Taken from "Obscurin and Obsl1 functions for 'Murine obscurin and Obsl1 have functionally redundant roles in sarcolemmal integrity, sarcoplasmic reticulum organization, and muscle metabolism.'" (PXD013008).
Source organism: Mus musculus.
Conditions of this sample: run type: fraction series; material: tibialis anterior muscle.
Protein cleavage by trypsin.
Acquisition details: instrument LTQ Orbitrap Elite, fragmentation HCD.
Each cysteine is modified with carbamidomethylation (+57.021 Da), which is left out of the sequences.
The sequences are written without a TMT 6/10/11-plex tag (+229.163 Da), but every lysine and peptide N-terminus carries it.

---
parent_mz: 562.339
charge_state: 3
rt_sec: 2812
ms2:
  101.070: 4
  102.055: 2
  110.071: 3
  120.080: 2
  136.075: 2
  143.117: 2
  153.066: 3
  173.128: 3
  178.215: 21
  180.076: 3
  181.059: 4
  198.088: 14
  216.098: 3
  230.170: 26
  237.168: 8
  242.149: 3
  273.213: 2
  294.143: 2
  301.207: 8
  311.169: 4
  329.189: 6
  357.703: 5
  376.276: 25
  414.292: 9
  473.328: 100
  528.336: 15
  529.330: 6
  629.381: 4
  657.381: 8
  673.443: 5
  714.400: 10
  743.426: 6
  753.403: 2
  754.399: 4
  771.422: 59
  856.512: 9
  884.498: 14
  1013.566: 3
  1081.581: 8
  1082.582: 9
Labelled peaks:
473.33 → y2
771.42 → b6
230.17 → tag ion
376.28 → y1
528.34 → b3
884.50 → b7
198.09 → internal QS-18
714.40 → b5
414.29 → b2
856.51 → a7
1082.58 → b9-18 isotope
237.17 → y2^2+
301.21 → b1
657.38 → b4
1081.58 → b9-18
743.43 → a6
673.44 → y4
629.38 → a4
101.07 → Imm-Q
754.40 → b6-17
242.15 → internal LQ
216.10 → internal QS
102.06 → Imm-E
273.21 → a1
753.40 → b6-18
First choice: ALNEGGLQSIPK, firm, 99%
Molecular formula: C69[13C]8H131N17[15N]2O22
Calculated monoisotopic mass: 1683.9925 Da
Explained intensity: 84%
Bond coverage: 10 of 11
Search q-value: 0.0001
Protein: Electron transfer flavoprotein-ubiquinone oxidoreductase, mitochondrial (Etfdh, Q921G7)
Position in protein: 364-375
Organism: Mus musculus
Neutral mass: 1683.995 Da
Residues whose order the peaks leave open: S9-I10